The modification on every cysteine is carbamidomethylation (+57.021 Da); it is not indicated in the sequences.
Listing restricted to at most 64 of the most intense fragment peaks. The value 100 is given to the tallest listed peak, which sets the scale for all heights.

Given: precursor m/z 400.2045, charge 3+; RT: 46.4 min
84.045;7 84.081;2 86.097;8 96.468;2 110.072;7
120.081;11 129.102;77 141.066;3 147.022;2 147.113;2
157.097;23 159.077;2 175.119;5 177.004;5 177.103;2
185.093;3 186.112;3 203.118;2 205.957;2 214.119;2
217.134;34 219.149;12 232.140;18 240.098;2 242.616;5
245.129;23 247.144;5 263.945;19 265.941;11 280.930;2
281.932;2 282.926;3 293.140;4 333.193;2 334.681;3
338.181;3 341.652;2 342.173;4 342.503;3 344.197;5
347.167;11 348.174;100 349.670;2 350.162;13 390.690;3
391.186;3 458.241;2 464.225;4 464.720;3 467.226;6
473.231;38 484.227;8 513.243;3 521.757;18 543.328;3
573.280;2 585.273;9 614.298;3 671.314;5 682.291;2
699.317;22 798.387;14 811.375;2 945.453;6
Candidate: GVPFVNTHDGR
Estimated confidence: 0.99
Mods: none | Elemental formula: C52H79N17O16 | Theoretical neutral mass: 1197.5891 Da | Mass error: +2.2 ppm | Bonds covered: 9 of 10 | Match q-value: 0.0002
Annotation: 110.072 = H immonium, 120.081 = F immonium, 129.102 = a_2, 157.097 = b_2, 175.119 = y_1, 214.119 = internal VN, 217.134 = internal PF-CO, 219.149 = internal FV-CO, 232.140 = y_2, 242.616 = y_4²⁺, 245.129 = internal PF, 247.144 = internal FV, 293.140 = y_5²⁺, 341.652 = y_6-NH3²⁺, 344.197 = internal VPF, 347.167 = y_3, 348.174 = y_9³⁺, 350.162 = y_6²⁺, 390.690 = y_7-H2O²⁺, 391.186 = y_7-NH3²⁺, 458.241 = internal PFVN, 464.225 = y_8-H2O²⁺, 464.720 = y_8-NH3²⁺, 473.231 = y_8²⁺, 484.227 = y_4, 513.243 = y_9-NH3²⁺, 521.757 = y_9²⁺, 585.273 = y_5, 682.291 = y_6-NH3, 699.317 = y_6, 798.387 = y_7, 945.453 = y_8

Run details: The study's record names Caenorhabditis briggsae and Pristionchus pacificus. Conditions of this sample: material: whole animals (gravid adults); genotype: wild type; treatment: IgG control (rabbit IgG); time: adult; extract: immunoprecipitation. Digested with trypsin. Instrument: Q Exactive Plus (fragmentation by HCD).